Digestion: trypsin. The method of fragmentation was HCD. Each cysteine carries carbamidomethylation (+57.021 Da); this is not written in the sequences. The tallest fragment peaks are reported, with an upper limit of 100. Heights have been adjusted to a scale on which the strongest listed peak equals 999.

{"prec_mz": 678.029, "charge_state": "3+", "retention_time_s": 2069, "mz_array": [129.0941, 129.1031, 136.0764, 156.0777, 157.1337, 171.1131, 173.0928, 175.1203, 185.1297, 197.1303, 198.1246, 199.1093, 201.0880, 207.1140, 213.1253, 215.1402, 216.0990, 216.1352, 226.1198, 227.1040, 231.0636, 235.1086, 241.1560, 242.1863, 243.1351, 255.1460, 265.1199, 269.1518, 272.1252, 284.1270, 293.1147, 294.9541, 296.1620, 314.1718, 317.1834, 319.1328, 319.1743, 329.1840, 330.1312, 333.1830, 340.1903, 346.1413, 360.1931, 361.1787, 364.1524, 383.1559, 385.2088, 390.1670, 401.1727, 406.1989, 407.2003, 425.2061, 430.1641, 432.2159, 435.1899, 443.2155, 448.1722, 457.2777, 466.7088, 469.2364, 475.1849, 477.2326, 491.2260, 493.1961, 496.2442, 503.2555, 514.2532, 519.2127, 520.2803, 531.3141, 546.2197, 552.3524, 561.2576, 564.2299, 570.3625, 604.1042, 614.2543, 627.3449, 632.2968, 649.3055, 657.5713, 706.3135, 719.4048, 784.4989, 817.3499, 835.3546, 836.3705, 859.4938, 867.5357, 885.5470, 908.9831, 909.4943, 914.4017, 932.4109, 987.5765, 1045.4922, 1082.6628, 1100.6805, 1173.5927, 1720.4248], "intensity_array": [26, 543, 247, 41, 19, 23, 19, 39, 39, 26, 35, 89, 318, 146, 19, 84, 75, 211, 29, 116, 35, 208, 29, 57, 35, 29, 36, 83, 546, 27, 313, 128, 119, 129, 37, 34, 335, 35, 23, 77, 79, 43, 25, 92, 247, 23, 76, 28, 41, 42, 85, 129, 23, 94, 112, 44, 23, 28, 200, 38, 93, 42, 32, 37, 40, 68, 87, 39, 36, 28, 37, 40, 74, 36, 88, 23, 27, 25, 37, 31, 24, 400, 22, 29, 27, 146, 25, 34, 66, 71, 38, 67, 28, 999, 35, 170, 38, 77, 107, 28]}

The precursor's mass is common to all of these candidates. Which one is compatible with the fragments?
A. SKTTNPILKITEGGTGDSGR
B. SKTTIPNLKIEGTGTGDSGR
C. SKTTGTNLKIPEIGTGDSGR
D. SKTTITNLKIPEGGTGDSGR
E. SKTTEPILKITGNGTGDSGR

D, peptide SKTTITNLKIPEGGTGDSGR.

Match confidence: 99%
Fragment matches:
  175.1203 y1
  198.1246 b2-H2O
  199.1093 b2-NH3
  216.0990 int. GGT
  216.1352 b2
  284.1270 int. PEG
  317.1834 b3
  319.1743 y3
  329.1840 int. ITN
  340.1903 int. IPE
  457.2777 int. TNLK
  466.7088 y10++
  491.2260 y5
  514.2532 y11-H2O++
  531.3141 b5
  706.3135 y8
  817.3499 y9-H2O
  835.3546 y9
  859.4938 b8
  908.9831 y18++
  914.4017 y10-H2O
  932.4109 y10
  987.5765 b9
  1045.4922 y11
  1082.6628 b10-H2O
  1100.6805 b10
  1173.5927 y12